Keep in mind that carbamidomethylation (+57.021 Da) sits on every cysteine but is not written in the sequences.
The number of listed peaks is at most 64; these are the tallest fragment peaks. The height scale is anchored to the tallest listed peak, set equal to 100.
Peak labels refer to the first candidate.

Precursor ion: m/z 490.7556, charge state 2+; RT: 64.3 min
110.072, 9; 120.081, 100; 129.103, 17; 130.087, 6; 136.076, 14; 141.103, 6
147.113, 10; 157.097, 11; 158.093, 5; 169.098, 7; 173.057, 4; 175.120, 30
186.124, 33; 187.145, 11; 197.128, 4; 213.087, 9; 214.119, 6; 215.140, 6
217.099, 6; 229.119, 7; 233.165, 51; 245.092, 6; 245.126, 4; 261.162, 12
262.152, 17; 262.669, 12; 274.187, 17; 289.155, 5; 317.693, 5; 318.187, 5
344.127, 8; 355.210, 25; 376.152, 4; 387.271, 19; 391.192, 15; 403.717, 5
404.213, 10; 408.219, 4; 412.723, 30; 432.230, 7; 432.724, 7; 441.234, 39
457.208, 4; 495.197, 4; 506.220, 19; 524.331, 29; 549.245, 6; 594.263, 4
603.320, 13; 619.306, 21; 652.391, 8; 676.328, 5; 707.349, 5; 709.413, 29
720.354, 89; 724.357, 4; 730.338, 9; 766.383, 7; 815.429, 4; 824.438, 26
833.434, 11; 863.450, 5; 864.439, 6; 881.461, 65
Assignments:
120.081  imm(F)
158.093  y1-NH3
175.120  y1
233.165  a2
245.126  y2-NH3
261.162  b2
262.152  y2
391.192  y3
408.219  y7-H2O^2
506.220  y4
619.306  y5
720.354  y6
815.429  y7-H2O
833.434  y7
Match: FLTLDESR - 0.99
Theoretical neutral mass: 979.4975 Da | Intensity explained: 39% | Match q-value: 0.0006

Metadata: Origin (species): Bombyx mori. Developmental time course of the silkworm Bombyx mori covering egg, larval, pupal and adult stages, profiled by paired proteomics and 3' RNA-seq from the same whole-animal samples. Five pooled replicates per timepoint were measured by label-free single-shot proteomics to characterise stage-specific protein dynamics and compare them with transcripts and with Drosophila melanogaster. The sample: material: whole animal; time: pupa, day 3 post-pupation; stage: pupa. Enzyme: trypsin. Note that the data were acquired on Orbitrap Exploris 480 with HCD fragmentation.